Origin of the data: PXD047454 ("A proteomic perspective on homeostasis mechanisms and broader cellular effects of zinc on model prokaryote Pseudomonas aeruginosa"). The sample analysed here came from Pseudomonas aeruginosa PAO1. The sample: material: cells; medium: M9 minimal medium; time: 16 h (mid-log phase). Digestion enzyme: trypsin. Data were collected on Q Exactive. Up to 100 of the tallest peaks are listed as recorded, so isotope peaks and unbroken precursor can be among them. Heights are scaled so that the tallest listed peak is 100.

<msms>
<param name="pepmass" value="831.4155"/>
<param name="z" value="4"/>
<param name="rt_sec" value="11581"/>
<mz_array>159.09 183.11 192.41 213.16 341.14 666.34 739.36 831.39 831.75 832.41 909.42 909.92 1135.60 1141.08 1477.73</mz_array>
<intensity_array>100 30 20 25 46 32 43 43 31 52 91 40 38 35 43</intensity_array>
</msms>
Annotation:
ion	m/z
immonium W	159.09
int. LV	213.16
int. PQD	341.14
y6	666.34
b14(2+)	739.36
y8	909.42
y10	1135.60
b14	1477.73
Call: IPDTHLVM[Oxidation]HGSSSVPQDWLAIINEYGGEIK
Estimated confidence: 0.60
Precursor neutral mass: 3321.633 Da